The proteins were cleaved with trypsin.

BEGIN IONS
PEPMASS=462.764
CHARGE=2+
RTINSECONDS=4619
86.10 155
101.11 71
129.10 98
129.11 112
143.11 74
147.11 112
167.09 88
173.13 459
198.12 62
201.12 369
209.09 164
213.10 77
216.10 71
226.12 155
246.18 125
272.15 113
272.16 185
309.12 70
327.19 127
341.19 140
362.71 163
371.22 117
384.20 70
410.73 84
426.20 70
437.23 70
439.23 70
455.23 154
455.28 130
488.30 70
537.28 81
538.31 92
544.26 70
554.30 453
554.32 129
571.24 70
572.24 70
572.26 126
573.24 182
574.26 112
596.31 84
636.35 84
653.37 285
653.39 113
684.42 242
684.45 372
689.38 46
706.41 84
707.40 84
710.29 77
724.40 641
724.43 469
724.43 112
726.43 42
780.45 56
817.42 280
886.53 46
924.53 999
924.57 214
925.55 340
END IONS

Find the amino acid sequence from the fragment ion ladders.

The precursor at m/z 462.764 with charge 2+ has a neutral mass of 923.513 Da.

Series: y; read from: C-terminus; start: water plus a proton (19.018):
y1 147.11: +128.09 = K
y2 341.19: +194.08 = H(+57.02)
y3 455.23: +114.04 = N
y4 554.30: +99.07 = V
y5 653.37: +99.07 = V
y6 724.40: +71.03 = A
Step from the final y ion to the whole peptide (MH+): 200.12 = perhaps L/I + S, or T + V (order unknown)

For the b series, read from the N-terminus and start from a proton (1.007):
b2 201.12: +200.11 = perhaps L/I + S, or T + V (order unknown)
b3 272.16: +71.04 = A
b4 371.22: +99.06 = V

Sequence with mass gaps: <gap 200.11>AVVNH(+57.02)K.

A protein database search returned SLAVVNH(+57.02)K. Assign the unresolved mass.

The gap of 200.11 is SL, calculated 200.116.
Calculated mass 923.519 Da; observed 923.513 Da.

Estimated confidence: high
Explained peaks:
- immonium L/I, 86.10
- y1+, 147.11
- a2+, 173.13
- b2+, 201.12
- b3+, 272.16
- y5++, 327.19
- y2+, 341.19
- y6++, 362.71
- b4+, 371.22
- y7-NH3++, 410.73
- y3+, 455.23
- y4-NH3+, 537.28
- y4+, 554.30
- y5-NH3+, 636.35
- y5+, 653.37
- y6+, 724.40